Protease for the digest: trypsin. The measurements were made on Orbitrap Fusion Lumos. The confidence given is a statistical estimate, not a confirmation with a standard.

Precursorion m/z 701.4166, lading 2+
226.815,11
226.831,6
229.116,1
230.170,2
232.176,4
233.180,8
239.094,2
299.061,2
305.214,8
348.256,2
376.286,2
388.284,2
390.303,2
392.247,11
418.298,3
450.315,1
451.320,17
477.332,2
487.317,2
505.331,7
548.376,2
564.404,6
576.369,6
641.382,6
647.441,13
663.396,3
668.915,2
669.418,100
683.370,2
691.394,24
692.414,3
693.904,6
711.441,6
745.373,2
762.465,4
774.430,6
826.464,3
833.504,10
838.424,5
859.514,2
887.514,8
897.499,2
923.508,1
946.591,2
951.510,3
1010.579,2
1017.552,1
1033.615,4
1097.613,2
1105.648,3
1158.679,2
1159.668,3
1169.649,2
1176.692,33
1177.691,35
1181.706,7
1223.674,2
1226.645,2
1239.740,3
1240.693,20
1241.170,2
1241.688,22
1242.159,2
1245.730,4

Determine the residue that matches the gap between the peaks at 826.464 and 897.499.
Observed difference: 71.035. Matching residue: alanine (A). Residue mass: 71.037.

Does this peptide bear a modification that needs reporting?
Yes, this peptide carries a TMTpro tag on the N-terminus, oxidation on M5 and a TMTpro tag on K7.

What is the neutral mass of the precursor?
First m/z − 1.00728, then × 2: 1400.819 Da.

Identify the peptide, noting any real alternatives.
(tmtpro)-SLADM(ox)IK(tmtpro), 0.99

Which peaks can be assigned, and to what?
451.320 is y1; 564.404 is y2; 711.441 is y3; 826.464 is y4; 897.499 is y5; 1010.579 is y6; 392.247 is b1; 505.331 is b2; 576.369 is b3; 691.394 is b4; 838.424 is b5; 951.510 is b6; 647.441 is y3-64; 762.465 is y4-64; 833.504 is y5-64; 946.591 is y6-64; 487.317 is b2-18; 774.430 is b5-64; 887.514 is b6-64; 477.332 is a2; 548.376 is a3; 663.396 is a4; 669.418 is precursor-64^2; 692.414 is precursor-18^2; 305.214 is whole tag

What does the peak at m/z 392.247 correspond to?
The m/z 392.247 peak is b1, meaning the first residue (S), charge 1+.

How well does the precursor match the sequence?
Since the calculated m/z is 701.4170, the error works out to -0.6 ppm.

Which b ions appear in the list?
b1, b2, b3, b4, b5 and b6.

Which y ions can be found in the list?
y1, y2, y3, y4, y5 and y6.